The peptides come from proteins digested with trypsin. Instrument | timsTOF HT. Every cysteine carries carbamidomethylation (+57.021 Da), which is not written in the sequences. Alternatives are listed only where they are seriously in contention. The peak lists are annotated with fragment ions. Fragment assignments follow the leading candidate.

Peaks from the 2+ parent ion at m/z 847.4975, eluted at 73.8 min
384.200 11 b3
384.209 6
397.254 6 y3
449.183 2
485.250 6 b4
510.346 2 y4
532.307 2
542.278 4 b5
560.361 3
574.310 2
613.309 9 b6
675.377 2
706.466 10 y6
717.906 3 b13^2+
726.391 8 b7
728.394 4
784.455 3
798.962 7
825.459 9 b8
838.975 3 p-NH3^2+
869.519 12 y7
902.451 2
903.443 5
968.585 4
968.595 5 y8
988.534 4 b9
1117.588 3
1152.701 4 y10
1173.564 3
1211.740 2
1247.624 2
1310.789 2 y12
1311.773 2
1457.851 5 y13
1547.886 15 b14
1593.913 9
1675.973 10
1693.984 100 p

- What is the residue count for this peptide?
  Residues: 15.

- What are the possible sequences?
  {"VHFTGALVYPVIHLK": "firm"}